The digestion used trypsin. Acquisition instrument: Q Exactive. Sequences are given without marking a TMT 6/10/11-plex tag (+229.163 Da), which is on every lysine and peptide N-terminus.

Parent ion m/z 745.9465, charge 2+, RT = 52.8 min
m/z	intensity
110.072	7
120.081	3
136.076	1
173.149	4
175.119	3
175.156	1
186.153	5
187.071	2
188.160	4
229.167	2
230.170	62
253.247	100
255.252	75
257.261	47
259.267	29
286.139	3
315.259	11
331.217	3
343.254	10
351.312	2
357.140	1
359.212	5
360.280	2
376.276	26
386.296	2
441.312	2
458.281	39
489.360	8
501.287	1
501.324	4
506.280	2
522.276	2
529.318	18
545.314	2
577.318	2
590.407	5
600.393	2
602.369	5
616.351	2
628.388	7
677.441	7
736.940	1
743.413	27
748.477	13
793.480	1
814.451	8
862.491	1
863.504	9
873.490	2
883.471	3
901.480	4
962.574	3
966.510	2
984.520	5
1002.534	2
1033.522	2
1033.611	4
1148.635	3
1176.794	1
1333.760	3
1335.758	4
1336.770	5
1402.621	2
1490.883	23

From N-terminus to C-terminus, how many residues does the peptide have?
Its length is 10 residues.

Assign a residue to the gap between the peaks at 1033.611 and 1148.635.
The gap amounts to 115.024; the matching residue is aspartate (D) at residue mass 115.027.

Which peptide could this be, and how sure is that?
IDAVDASTIK, 99%

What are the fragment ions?
230.17 [whole tag]; 286.14 [internal DAV]; 315.26 [a1]; 343.25 [b1]; 376.28 [y1]; 458.28 [b2]; 489.36 [y2]; 501.32 [a3]; 529.32 [b3]; 590.41 [y3]; 600.39 [a4]; 628.39 [b4]; 677.44 [y4]; 736.94 [precursor-H2O²⁺]; 743.41 [b5]; 748.48 [y5]; 814.45 [b6]; 863.50 [y6]; 873.49 [a7]; 883.47 [b7-H2O]; 901.48 [b7]; 962.57 [y7]; 984.52 [b8-H2O]; 1002.53 [b8]; 1033.61 [y8]; 1148.64 [y9]; 1490.88 [precursor]

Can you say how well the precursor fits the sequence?
Taking 745.9452 as the calculated m/z, the error equals +1.8 ppm.

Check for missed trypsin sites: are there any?
No.

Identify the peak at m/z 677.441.
For m/z 677.441, the assignment is y4: the last 4 residues (STIK), charge 1+.

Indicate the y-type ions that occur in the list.
y1, y2, y3, y4, y5, y6, y7, y8 and y9.